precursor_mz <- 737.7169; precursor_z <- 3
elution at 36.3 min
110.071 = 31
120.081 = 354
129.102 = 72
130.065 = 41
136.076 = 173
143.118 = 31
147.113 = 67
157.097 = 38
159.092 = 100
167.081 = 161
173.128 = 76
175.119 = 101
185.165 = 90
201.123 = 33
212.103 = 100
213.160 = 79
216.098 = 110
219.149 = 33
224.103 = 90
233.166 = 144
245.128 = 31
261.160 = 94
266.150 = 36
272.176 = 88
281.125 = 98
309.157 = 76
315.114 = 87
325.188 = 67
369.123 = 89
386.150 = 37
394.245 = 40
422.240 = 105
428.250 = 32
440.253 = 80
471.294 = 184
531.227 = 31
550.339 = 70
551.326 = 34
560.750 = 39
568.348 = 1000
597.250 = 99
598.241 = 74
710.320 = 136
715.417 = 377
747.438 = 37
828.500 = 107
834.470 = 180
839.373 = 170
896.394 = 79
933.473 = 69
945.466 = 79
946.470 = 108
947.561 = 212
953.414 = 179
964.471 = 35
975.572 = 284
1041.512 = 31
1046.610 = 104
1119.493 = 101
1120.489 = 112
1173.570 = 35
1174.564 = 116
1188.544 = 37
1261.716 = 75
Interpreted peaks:
m/z 120.081: immonium F
m/z 129.102: y1-H2O
m/z 147.113: y1
m/z 212.103: internal-PN
m/z 233.166: internal-FI-CO
m/z 245.128: internal-FP
m/z 261.160: internal-FI
m/z 266.150: internal-PAP
m/z 309.157: internal-PPN
m/z 315.114: b2
m/z 325.188: internal-PNL
m/z 386.150: b3
m/z 422.240: internal-PPNI
m/z 471.294: y4
m/z 551.326: y5-NH3
m/z 568.348: y5
m/z 597.250: b5
m/z 715.417: y6
m/z 828.500: y7
m/z 839.373: b7
m/z 896.394: b8
m/z 953.414: b9
m/z 975.572: y8
m/z 1119.493: b11-H2O
m/z 1120.489: b11-H2O isotope
Suggested sequence: [Carbamidomethyl]-C[Carbamidomethyl]PAPNLEGGPSVFIFPPNIK
Confidence in the match: 70%
Measured neutral mass: 2210.129 Da

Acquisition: Protease: trypsin. MS instrument: Orbitrap Fusion Lumos | fragmentation: HCD.